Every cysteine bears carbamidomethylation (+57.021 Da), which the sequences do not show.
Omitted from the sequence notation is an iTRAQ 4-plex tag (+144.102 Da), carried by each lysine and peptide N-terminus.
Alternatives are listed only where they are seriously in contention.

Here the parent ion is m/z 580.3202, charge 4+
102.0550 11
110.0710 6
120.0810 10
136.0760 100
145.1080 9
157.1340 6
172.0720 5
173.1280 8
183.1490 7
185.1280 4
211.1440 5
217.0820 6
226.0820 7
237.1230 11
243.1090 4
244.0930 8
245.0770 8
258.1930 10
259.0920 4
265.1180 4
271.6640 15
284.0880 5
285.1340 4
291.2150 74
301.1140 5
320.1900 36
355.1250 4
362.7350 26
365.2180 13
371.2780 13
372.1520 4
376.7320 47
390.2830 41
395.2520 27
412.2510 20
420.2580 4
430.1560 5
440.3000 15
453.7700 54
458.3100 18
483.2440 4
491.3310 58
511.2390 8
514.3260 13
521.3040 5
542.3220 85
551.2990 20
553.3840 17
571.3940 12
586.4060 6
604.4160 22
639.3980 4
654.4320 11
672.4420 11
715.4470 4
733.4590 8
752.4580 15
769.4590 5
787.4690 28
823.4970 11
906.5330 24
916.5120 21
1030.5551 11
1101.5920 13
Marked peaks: immonium E (102.06), whole tag (145.11), internal AGN (243.11), b1 (258.19), y1 (291.22), internal GNE (301.11), b2 (371.28), internal AGNE (372.15), y2 (390.28), internal DENA (430.16), b3-H2O (440.30), b3 (458.31), y3 (491.33), b4-H2O (553.38), b4 (571.39), y4-H2O (586.41), y4 (604.42), b5-H2O (654.43), b5 (672.44), y5-H2O (715.45), y5 (733.46), b6-H2O (769.46), b6 (787.47), b7 (916.51), b8 (1030.56), b9 (1101.59)
Peptide matches: {"LISLTDENALAGNEELTVK": "99%"}
Formula: C95[13C]6H172N24[15N]2O35 | Intensity explained: 40% | Cleavages seen: 14 of 18 | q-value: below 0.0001 | Neutral mass: 2317.252 Da | Order not fixed by the main ion series: L10-E14

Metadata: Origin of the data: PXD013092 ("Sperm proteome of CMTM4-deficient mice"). The biological source of the sample is Mus musculus. Experimental condition: material: sperm; itraq mix: Cmtm4 knockout and wild type. Digest: trypsin. Instrument used: Q Exactive.